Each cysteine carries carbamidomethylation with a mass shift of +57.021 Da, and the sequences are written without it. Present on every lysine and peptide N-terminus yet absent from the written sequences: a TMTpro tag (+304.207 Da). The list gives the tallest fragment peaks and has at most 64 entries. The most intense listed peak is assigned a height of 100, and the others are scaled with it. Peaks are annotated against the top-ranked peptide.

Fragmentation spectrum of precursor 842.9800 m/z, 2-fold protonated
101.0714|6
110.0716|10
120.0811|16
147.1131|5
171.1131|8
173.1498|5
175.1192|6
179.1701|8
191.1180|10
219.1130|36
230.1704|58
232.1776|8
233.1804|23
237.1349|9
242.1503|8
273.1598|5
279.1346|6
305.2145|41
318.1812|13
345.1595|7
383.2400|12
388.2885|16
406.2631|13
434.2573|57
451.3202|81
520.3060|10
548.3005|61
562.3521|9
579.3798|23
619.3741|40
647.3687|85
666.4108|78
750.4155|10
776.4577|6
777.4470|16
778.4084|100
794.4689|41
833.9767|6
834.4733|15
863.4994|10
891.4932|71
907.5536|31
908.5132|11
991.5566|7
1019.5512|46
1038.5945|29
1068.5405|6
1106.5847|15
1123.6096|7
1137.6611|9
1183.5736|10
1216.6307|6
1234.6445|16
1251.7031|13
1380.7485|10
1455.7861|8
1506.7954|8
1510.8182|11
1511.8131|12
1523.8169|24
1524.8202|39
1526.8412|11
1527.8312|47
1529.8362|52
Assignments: y1 at 451.3202, y2 at 579.3798, y3 at 666.4108, y4 at 794.4689, y5 at 907.5536, y6 at 1038.5945, y7 at 1137.6611, y8 at 1251.7031, b1 at 434.2573, b2 at 548.3005, b3 at 647.3687, b4 at 778.4084, b5 at 891.4932, b6 at 1019.5512, b7 at 1106.5847, b8 at 1234.6445, y2-NH3 at 562.3521, y4-H2O at 776.4577, y4-NH3 at 777.4470, b8-H2O at 1216.6307, a1 at 406.2631, a2 at 520.3060, a3 at 619.3741, a4 at 750.4155, a5 at 863.4994, a6 at 991.5566, precursor-H2O^2+ at 833.9767, precursor-NH3^2+ at 834.4733, internal-LQ at 242.1503, internal-NVM at 345.1595, Imm-Q at 101.0714, tag ion at 305.2145
Best candidate: ENVMLQSQK 99%
Elemental formula: C60[13C]14H127N15[15N]4O22S | Error: -1.2 ppm | Share of listed intensity explained: 66% | Cleavages seen: 8 of 8 | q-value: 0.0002 | From protein: ETS-related transcription factor Elf-1 (ELF1, P32519) | Residues: 482-490 | Taxon: Homo sapiens | Precursor neutral mass: 1683.945 Da

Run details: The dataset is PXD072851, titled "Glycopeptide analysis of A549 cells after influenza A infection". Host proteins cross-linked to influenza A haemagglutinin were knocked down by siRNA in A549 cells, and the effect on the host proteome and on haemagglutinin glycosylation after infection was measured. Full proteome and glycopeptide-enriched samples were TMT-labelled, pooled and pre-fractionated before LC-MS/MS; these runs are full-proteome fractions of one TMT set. Conditions of this sample: organism: Homo sapiens; influenza A virus; strain: A549; material: cells; fraction: F14. Protease for the digest: trypsin. The technique used to fragment the peptides was HCD.